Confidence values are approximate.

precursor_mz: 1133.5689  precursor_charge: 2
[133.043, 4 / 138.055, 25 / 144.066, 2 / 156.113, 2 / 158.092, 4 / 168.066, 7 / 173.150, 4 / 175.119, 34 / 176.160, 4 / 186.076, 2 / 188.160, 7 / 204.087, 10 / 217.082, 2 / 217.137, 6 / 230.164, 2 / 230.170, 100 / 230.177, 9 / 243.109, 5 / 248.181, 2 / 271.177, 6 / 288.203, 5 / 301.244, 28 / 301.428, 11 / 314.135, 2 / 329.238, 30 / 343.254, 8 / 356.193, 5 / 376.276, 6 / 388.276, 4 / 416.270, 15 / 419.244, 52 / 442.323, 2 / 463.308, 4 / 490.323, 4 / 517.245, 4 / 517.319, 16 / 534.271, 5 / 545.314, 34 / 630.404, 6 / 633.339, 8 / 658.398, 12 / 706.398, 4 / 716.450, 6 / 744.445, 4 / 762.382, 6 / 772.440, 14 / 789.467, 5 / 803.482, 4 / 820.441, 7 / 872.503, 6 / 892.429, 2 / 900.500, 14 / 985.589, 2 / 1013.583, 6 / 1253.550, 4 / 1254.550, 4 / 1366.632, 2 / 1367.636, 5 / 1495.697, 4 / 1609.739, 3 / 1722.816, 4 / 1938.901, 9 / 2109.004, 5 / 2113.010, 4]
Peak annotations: 175.119 -> y1 +R; 288.203 -> y2 +I; 419.244 -> y3 +M; 534.271 -> y4 +D; 633.339 -> y5 +V; 762.382 -> y6 +E; 1253.550 -> y10; 1366.632 -> y11 +L; 329.238 -> b1 +[+229.1629]-V; 416.270 -> b2 +S; 545.314 -> b3 +E; 658.398 -> b4 +L; 772.440 -> b5 +N; 900.500 -> b6 +Q; 1013.583 -> b7 +L; 158.092 -> y1-NH3; 271.177 -> y2-NH3; 517.245 -> y4-NH3; 301.244 -> a1; 388.276 -> a2; 517.319 -> a3; 630.404 -> a4; 744.445 -> a5; 872.503 -> a6; 985.589 -> a7; 217.082 -> int(SE); 243.109 -> int(NQ); 356.193 -> int(LNQ); 133.043 -> immonium C(cam); 230.170 -> cleaved tag; 1254.550 -> y10 iso1
First choice: [+229.1629]-VSELNQLC[+57.0215]TTEEVDMIR (confident, 99%)
Mods: a TMT 6/10/11-plex tag on the N-terminus and carbamidomethylation on C8
Elemental formula: C91[13C]4H161N24[15N]O34S2
Intensity explained: 71%
Backbone bonds with an ion: 13 of 16
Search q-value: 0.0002
Organism: Mus musculus
Order not fixed by the main ion series: C8-E11

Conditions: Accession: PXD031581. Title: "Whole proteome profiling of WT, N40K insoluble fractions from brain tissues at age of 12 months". organism=Mus musculus. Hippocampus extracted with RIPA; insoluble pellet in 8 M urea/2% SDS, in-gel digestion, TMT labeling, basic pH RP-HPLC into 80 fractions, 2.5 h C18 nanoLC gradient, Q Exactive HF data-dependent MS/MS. Recorded for this sample: run type: fraction series; material: hippocampus; time: 12 months of age; extract: RIPA-insoluble fraction (8 M urea, 2% SDS); tmt mix: wild type and N40K transgenic; fraction: 33. Protease for the digest: trypsin. The instrument in this experiment was Q Exactive HF; ions were fragmented by HCD.